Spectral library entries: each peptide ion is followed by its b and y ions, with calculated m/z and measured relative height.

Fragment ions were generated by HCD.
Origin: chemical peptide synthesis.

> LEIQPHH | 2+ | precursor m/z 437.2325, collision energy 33
156.077   520 <y(1)>
243.134   630 <b(2)>
293.136   230 <y(2)>
390.188   1000 <y(3)>
518.247   40 <y(4)>
631.331   350 <y(5)>
718.388   30 <b(6)>
760.374   160 <y(6)>

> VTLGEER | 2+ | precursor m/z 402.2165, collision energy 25
175.119   30 <y(1)>
201.123   270 <b(2)>
302.158   80 <y(5) 2+>
304.162   70 <y(2)>
352.682   30 <y(6) 2+>
433.204   30 <y(3)>
490.226   500 <y(4)>
603.310   1000 <y(5)>
704.357   420 <y(6)>

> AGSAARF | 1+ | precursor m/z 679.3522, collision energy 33
216.098   340 <b(3)>
287.135   700 <b(4)>
322.187   200 <y(2)>
358.172   550 <b(5)>
393.224   170 <y(3)>
514.273   1000 <b(6)>

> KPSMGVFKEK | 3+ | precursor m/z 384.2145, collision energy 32
147.113   280 <y(1)>
157.097   500 <b(3) 2+>
226.155   260 <b(2)>
313.187   100 <b(3)>
354.208   40 <y(6) 2+>
404.250   580 <y(3)>
419.728   40 <y(7) 2+>
444.228   220 <b(4)>
463.244   80 <y(8) 2+>
501.249   620 <b(5)>
502.765   60 <b(9) 2+>
511.771   320 <y(9) 2+>
551.319   1000 <y(4)>
600.317   180 <b(6)>
650.387   100 <y(5)>
707.409   600 <y(6)>
747.386   40 <b(7)>
838.449   320 <y(7)>
925.481   680 <y(8)>

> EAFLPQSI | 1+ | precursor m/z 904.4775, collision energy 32
132.102   20 <y(1)>
201.087   210 <b(2)>
219.134   20 <y(2)>
347.193   70 <y(3)>
348.155   300 <b(3)>
444.245   1000 <y(4)>
461.239   30 <b(4)>
557.329   70 <y(5)>

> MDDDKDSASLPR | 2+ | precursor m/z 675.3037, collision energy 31
175.119   70 <y(1)>
247.075   160 <b(2)>
272.172   290 <y(2)>
362.102   130 <b(3)>
385.256   80 <y(3)>
437.243   220 <y(8) 2+>
472.288   200 <y(4)>
477.129   170 <b(4)>
494.757   260 <y(9) 2+>
543.325   180 <y(5)>
552.270   450 <y(10) 2+>
605.224   50 <b(5)>
609.784   430 <y(11) 2+>
630.357   640 <y(6)>
720.250   150 <b(6)>
745.384   1000 <y(7)>
807.283   40 <b(7)>
873.479   250 <y(8)>
878.320   30 <b(8)>
965.352   20 <b(9)>
988.506   140 <y(9)>
1078.436   40 <b(10)>
1103.533   130 <y(10)>
1218.560   110 <y(11)>